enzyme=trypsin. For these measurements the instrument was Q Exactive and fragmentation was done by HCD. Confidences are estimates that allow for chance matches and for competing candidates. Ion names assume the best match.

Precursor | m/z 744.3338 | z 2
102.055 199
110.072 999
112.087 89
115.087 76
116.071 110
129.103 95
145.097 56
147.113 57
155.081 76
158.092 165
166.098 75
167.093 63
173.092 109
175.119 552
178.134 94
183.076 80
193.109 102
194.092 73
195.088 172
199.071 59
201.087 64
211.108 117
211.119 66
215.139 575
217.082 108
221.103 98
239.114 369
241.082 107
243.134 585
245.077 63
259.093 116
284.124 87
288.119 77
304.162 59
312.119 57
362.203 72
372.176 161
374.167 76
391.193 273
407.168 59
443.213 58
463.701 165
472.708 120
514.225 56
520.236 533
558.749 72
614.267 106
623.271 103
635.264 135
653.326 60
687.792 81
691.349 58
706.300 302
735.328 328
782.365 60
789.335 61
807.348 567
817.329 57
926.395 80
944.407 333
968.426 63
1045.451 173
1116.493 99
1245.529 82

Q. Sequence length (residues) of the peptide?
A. Its length is 13 residues.

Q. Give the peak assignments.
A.
175.12  y_1 +R
304.16  y_2 +E
391.19  y_3 +S
520.24  y_4 +E
635.26  y_5 +D
706.30  y_6 +A
807.35  y_7 +T
944.41  y_8 +H
472.71  y_8^2+
1045.45  y_9 +T
1116.49  y_10 +A
558.75  y_10^2+
1245.53  y_11 +E
623.27  y_11^2+
687.79  y_12^2+ +E
243.13  b_2 +LE
372.18  b_3 +E
443.21  b_4 +A
782.37  b_7 +THT
968.43  b_9 +AD
158.09  y_1-NH3
374.17  y_3-NH3
789.34  y_7-H2O
926.40  y_8-H2O
463.70  y_8-H2O^2+
514.23  y_9-H2O^2+
614.27  y_11-H2O^2+
215.14  a_2
735.33  prec-H2O^2+
145.10  internal AT-CO
155.08  internal AT-H2O
173.09  internal AT
183.08  internal EA-H2O
199.07  internal ES-H2O
201.09  internal EA
211.12  internal TH-CO
217.08  internal ES
221.10  internal TH-H2O
239.11  internal TH
241.08  internal EE-H2O
245.08  internal DE
259.09  internal EE
288.12  internal TAD
102.06  E immonium
110.07  H immonium
112.09  R-NH3 immonium

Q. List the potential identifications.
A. LEEATHTADESER
Assignment confidence: 0.99